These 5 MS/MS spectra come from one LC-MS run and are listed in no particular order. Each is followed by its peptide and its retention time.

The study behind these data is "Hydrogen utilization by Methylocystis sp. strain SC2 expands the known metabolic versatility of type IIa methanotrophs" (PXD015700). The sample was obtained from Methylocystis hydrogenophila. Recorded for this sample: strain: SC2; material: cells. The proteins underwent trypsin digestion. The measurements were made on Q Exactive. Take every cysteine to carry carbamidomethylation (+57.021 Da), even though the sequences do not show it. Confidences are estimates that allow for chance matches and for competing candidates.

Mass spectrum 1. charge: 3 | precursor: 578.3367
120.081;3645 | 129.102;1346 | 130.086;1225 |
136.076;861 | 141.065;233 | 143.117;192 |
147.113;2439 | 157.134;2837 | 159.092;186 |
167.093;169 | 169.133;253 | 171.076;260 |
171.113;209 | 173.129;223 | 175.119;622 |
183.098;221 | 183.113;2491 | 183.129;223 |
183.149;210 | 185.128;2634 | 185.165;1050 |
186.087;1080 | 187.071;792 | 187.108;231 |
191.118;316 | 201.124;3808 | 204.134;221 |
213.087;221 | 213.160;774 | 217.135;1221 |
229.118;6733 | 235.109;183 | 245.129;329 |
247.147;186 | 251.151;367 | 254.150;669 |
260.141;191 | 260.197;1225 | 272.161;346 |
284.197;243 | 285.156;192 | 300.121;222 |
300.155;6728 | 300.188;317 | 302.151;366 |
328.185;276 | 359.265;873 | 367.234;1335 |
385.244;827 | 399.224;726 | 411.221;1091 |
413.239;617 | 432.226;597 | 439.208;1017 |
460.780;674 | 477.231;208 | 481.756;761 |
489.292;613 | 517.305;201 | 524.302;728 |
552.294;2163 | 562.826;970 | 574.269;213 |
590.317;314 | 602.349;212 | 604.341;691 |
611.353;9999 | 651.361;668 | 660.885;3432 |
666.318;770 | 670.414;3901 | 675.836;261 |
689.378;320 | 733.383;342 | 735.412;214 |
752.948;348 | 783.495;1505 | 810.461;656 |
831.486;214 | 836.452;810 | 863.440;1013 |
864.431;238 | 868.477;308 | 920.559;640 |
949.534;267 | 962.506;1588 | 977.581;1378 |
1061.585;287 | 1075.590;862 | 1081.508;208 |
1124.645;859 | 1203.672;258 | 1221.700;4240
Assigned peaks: y1 at 147.11 | y2 at 260.20 | y3 at 359.27 | y6 at 670.41 | y7 at 783.50 | y8 at 920.56 | y8 2+ at 460.78 | y9 at 977.58 | y9 2+ at 489.29 | y10 at 1124.65 | y10 2+ at 562.83 | y11 at 1221.70 | y11 2+ at 611.35 | y12 2+ at 660.89 | y14 2+ at 752.95 | y15 2+ at 810.46 | b2 at 229.12 | b3 at 300.16 | b4 at 413.24 | y1-H2O at 129.10 | y1-NH3 at 130.09 | y11-H2O 2+ at 602.35 | a2 at 201.12 | a3 at 272.16 | a4 at 385.24 | internal AI-CO at 157.13 | internal AI at 185.13 | internal IV-CO at 185.17 | internal DA at 187.07 | internal IV at 213.16 | internal PF-CO at 217.14 | internal PF at 245.13 | internal HL at 251.15 | internal AIV at 284.20 | internal PFG at 302.15 | internal DVI at 328.19 | internal DAIV at 399.22 | internal PVDV at 411.22 | internal PFGH at 439.21 | internal PFGHL at 552.29 | imm(F) at 120.08
Candidates:
- LDAIVPFGHLPVDVIK (0.99)
Eluted at 100.5 min

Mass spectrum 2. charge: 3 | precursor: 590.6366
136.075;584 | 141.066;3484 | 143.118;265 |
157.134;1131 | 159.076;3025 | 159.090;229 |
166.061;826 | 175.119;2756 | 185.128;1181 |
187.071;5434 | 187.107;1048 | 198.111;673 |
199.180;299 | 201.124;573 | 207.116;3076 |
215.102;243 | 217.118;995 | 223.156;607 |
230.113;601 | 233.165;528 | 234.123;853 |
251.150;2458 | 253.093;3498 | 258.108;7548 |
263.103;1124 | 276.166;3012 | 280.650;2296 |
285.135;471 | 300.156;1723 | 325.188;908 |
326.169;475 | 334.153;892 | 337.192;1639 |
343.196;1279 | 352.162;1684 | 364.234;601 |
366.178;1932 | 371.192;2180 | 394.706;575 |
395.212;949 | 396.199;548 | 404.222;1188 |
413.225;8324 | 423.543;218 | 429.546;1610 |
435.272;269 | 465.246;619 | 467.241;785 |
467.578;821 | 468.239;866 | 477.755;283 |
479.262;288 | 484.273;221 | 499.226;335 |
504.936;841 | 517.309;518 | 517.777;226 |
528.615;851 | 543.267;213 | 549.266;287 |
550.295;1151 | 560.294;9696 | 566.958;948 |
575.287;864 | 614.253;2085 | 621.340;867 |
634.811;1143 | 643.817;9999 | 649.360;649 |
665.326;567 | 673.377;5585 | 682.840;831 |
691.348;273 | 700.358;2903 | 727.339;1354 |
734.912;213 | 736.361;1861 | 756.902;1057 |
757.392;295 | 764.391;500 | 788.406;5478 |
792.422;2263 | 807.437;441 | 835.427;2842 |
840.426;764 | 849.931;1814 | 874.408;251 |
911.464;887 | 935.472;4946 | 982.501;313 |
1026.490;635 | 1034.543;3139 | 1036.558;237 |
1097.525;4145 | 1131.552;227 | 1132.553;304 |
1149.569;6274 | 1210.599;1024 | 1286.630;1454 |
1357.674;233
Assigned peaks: y1 at 175.12 | y2 at 276.17 | y3 at 413.23 | y3 2+ at 207.12 | y4 at 560.29 | y4 2+ at 280.65 | y5 at 673.38 | y5 2+ at 337.19 | y6 at 788.41 | y6 2+ at 394.71 | y7 at 935.47 | y7 2+ at 468.24 | y8 at 1034.54 | y8 2+ at 517.78 | y9 at 1149.57 | y9 2+ at 575.29 | y10 at 1286.63 | y10 2+ at 643.82 | y11 2+ at 700.36 | y12 2+ at 756.90 | y12 3+ at 504.94 | y13 2+ at 792.42 | y13 3+ at 528.62 | y14 2+ at 849.93 | y14 3+ at 566.96 | b2 at 187.07 | b3 at 258.11 | b4 at 371.19 | b5 at 484.27 | b6 at 621.34 | b7 at 736.36 | b8 at 835.43 | b9 at 982.50 | b10 at 1097.53 | b10 2+ at 549.27 | b11 at 1210.60 | b12 at 1357.67 | y3-H2O at 395.21 | y3-NH3 at 396.20 | y3-H2O 2+ at 198.11 | y4-NH3 at 543.27 | y9-H2O at 1131.55 | y10-H2O 2+ at 634.81 | y11-H2O 2+ at 691.35 | a2 at 159.08 | a3 at 230.11 | a4 at 343.20 | a8 at 807.44 | internal AL-CO at 157.13 | internal AL at 185.13 | internal DV-CO at 187.11 | internal DV at 215.10 | internal LH-CO at 223.16 | internal LH at 251.15 | internal HD at 253.09 | internal FD at 263.10 | internal FH at 285.14 | internal DAL at 300.16 | internal HDV at 352.16 | internal LLH at 364.23 | internal LHD at 366.18 | internal ALLH at 435.27 | internal LHDV at 465.25 | internal LLHD at 479.26 | internal HDVF at 499.23 | y9-H2O iso1 at 1132.55
Candidates:
- ADALLHDVFDLFHTR (0.99)
Eluted at 106.8 min

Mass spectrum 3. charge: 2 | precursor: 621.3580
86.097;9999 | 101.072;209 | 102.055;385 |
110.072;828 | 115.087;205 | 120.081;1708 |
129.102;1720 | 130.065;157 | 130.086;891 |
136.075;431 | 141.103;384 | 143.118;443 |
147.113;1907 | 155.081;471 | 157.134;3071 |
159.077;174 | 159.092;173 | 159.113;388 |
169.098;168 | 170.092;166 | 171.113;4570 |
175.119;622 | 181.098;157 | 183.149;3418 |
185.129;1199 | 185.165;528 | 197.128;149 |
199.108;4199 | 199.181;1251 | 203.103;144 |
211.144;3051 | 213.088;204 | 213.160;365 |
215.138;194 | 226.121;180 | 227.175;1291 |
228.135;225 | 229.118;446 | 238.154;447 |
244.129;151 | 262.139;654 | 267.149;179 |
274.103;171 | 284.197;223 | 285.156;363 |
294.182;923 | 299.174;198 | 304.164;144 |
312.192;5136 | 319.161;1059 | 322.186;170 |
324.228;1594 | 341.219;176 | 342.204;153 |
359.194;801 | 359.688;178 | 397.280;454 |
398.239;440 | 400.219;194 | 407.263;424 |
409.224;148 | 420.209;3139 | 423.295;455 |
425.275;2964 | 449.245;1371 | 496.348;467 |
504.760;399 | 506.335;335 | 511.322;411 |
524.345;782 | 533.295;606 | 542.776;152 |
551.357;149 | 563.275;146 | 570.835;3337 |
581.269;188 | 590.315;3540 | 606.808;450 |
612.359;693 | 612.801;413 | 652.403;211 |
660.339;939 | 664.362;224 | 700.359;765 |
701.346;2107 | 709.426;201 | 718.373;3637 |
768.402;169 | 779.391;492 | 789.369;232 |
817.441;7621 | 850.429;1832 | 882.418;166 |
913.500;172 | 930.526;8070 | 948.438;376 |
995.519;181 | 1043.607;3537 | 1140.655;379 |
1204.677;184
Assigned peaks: y1 at 147.11 | y2 at 262.14 | y3 at 319.16 | y4 at 420.21 | y5 at 533.30 | y6 at 590.32 | y7 at 718.37 | y7 2+ at 359.69 | y8 at 817.44 | y8 2+ at 409.22 | y9 at 930.53 | y10 at 1043.61 | y11 at 1140.66 | y11 2+ at 570.84 | b2 at 199.11 | b3 at 312.19 | b4 at 425.28 | b5 at 524.35 | b6 at 652.40 | b7 at 709.43 | y1-H2O at 129.10 | y1-NH3 at 130.09 | y2-H2O at 244.13 | y7-H2O at 700.36 | y7-NH3 at 701.35 | y8-H2O 2+ at 400.22 | y9-NH3 at 913.50 | b2-H2O at 181.10 | b3-H2O at 294.18 | b4-H2O at 407.26 | b5-H2O at 506.34 | a2 at 171.11 | a3 at 284.20 | a4 at 397.28 | a5 at 496.35 | prec-H2O 2+ at 612.36 | internal TG at 159.08 | internal PI-CO at 183.15 | internal LV-CO at 185.17 | internal IT-H2O at 197.13 | internal IL-CO at 199.18 | internal PI at 211.14 | internal LV at 213.16 | internal IT at 215.14 | internal IL at 227.18 | internal VQ at 228.14 | internal TGD at 274.10 | internal VQG at 285.16 | internal QGI at 299.17 | internal PIL at 324.23 | internal LVQ at 341.22 | internal LVQG at 398.24 | internal PILV at 423.30 | internal PILVQ at 551.36 | imm(L/I) at 86.10 | imm(Q) at 101.07
Candidates:
- TPILVQGITGDK (0.99)
Eluted at 64.1 min

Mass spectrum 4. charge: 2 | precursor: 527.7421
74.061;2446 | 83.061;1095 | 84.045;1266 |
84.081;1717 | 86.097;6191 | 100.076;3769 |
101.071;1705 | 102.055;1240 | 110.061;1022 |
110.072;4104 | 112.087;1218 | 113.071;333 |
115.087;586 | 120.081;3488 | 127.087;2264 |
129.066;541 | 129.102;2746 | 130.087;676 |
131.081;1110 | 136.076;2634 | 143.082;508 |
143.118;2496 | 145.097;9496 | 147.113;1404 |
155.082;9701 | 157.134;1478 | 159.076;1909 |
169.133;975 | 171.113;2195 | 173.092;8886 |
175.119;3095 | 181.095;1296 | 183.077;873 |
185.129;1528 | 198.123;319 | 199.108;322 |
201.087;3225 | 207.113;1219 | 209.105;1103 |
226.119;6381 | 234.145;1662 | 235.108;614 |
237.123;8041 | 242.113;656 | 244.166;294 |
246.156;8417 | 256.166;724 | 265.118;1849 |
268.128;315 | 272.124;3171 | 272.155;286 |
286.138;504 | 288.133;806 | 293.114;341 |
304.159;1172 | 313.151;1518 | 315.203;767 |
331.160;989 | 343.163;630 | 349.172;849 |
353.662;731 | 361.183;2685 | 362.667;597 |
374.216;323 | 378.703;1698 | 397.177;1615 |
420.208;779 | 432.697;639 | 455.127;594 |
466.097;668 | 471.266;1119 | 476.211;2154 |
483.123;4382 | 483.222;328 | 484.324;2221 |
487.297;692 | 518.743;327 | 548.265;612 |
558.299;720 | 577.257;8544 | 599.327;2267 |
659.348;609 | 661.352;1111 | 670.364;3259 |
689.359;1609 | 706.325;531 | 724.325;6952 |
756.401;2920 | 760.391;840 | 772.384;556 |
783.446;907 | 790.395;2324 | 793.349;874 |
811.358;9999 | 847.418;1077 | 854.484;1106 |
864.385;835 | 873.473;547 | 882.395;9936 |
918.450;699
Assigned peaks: y1 at 175.12 | y2 at 246.16 | y3 at 361.18 | y4 at 476.21 | y5 at 577.26 | y6 at 724.33 | y6 2+ at 362.67 | y7 at 811.36 | y8 at 882.40 | b2 at 173.09 | b4 at 331.16 | y6-H2O 2+ at 353.66 | y7-H2O at 793.35 | y7-H2O 2+ at 397.18 | y8-H2O at 864.39 | y8-H2O 2+ at 432.70 | y9-H2O 2+ at 483.22 | b2-H2O at 155.08 | b3-H2O at 226.12 | b4-H2O at 313.15 | a2 at 145.10 | prec-H2O 2+ at 518.74 | internal AS-CO at 131.08 | internal AS at 159.08 | internal SF-CO at 207.11 | internal SF at 235.11 | imm(T) at 74.06 | imm(R-NH3) at 112.09 | imm(F) at 120.08
Candidates:
- ATASFTDDAR (0.99)
Eluted at 25.4 min

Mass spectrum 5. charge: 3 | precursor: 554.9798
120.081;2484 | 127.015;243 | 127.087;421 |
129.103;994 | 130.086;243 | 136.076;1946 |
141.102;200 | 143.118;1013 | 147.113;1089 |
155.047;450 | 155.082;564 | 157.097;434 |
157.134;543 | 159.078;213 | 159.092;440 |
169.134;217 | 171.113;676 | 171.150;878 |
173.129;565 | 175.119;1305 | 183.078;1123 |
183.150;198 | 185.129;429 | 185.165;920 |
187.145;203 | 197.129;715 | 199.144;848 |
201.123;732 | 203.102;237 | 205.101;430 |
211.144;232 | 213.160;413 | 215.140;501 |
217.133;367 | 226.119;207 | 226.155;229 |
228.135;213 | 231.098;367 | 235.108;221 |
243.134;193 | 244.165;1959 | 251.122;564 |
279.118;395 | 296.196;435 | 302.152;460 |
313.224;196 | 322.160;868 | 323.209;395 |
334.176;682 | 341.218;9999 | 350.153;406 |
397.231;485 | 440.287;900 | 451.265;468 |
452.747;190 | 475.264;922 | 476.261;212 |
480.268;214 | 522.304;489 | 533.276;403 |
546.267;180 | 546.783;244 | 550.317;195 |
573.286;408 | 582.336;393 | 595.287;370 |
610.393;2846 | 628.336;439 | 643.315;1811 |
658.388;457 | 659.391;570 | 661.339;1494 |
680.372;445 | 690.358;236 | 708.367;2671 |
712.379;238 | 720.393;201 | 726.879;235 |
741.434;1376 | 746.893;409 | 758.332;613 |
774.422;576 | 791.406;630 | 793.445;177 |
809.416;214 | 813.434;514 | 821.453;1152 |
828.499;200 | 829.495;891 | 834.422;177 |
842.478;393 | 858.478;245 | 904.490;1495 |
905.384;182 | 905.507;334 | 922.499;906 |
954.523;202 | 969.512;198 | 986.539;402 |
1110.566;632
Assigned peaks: y1 at 147.11 | y2 at 244.17 | y3 at 341.22 | y3 2+ at 171.11 | y4 at 440.29 | y6 at 610.39 | y7 at 741.43 | y8 at 842.48 | b2 at 201.12 | b4 at 451.27 | b5 at 522.30 | b7 at 708.37 | b8 at 821.45 | b9 at 922.50 | b11 at 1110.57 | y1-H2O at 129.10 | y1-NH3 at 130.09 | y2-H2O at 226.16 | y3-H2O at 323.21 | b3-H2O at 296.20 | b4-H2O 2+ at 217.13 | b7-H2O at 690.36 | b9-H2O at 904.49 | b9-H2O 2+ at 452.75 | b11-H2O 2+ at 546.78 | a2 at 173.13 | a7 at 680.37 | internal VP-CO at 169.13 | internal LV-CO at 185.17 | internal LT-CO at 187.15 | internal VP at 197.13 | internal LV at 213.16 | internal LT at 215.14 | internal EL at 243.13 | internal MGL at 302.15
Candidates:
- ISLHAGELTMGLVPPK (0.99)
Eluted at 79.3 min